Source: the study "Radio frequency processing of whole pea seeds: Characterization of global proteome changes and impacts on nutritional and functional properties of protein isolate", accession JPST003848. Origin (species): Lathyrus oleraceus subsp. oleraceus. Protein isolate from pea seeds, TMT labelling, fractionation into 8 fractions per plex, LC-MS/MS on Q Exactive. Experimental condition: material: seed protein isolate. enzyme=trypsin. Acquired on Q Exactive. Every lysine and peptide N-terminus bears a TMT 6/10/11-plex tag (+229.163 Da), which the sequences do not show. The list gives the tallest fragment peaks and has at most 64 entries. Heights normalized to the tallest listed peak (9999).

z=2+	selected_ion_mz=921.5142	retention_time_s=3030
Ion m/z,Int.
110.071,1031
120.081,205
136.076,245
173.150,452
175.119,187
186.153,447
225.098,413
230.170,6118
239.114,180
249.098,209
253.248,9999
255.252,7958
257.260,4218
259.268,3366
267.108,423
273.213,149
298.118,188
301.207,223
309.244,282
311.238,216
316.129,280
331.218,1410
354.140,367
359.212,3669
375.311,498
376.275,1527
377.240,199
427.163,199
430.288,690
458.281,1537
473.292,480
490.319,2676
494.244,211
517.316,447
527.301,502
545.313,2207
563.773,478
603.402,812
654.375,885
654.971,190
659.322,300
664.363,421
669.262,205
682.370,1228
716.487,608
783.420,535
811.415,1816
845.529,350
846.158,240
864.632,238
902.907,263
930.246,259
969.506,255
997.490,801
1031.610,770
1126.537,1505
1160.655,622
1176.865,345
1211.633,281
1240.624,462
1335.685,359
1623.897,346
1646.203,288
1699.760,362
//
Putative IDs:
1) EVSHEWELINK | high, 99%
Matched intensity: 49% | Cleavages seen: 10 of 10 | From protein: Heat shock protein 83 (KIW84_033455, A0A9D4Y1D3) | Location: 252-262 | Neutral mass: 1841.014 Da | Order not shown by the fragments: none
Marked peaks: 110.071 imm H; 230.170 cleaved tag; 331.218 a1; 354.140 int. SHE; 359.212 b1; 376.275 y1; 430.288 a2; 458.281 b2; 473.292 y2-17; 490.319 y2; 517.316 a3; 527.301 b3-18; 545.313 b3; 563.773 b7^2; 603.402 y3; 654.375 a4; 664.363 b4-18; 682.370 b4; 716.487 y4; 783.420 a5; 811.415 b5; 845.529 y5; 969.506 a6; 997.490 b6; 1031.610 y6; 1126.537 b7; 1160.655 y7